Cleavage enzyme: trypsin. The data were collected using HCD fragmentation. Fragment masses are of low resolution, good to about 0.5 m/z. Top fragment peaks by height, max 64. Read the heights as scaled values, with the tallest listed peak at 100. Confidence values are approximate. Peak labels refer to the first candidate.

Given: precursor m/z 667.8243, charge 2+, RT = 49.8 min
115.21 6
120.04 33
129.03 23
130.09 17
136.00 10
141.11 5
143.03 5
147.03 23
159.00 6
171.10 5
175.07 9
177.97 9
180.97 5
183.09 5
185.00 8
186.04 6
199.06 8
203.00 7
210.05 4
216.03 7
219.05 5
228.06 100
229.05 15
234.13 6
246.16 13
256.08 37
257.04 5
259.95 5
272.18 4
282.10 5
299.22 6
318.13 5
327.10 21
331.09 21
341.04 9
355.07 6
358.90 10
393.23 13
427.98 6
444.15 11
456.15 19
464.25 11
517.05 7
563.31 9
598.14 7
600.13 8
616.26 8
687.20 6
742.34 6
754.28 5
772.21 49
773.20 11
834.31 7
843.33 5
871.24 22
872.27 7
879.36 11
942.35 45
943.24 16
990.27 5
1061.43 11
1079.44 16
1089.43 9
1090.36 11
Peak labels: 228.06 y2-H2O | 772.21 b8 | 942.35 b10 | 256.08 b2-H2O | 120.04 imm F | 129.03 y1-H2O | 147.03 y1 | 871.24 b9 | 327.10 b3-H2O | 331.09 y6++ | 456.15 b4-H2O | 943.24 b10 isotope | 246.16 y2 | 393.23 y3 | 1061.43 y11 | 464.25 y4 | 773.20 b8 isotope | 563.31 y5 | 1089.43 b11 | 600.13 b6-H2O | 872.27 b9 isotope | 754.28 b8-H2O
Sequences that fit:
1. C(cam)LAEGSGD(-h2o)VAFVK	25%
2. C(cam)LAE(-h2o)GSGDVAFVK	10%
3. C(cam)LAEGS(-h2o)GDVAFVK	5%
4. another sequence or form	60%
Observed mass: 1333.634 Da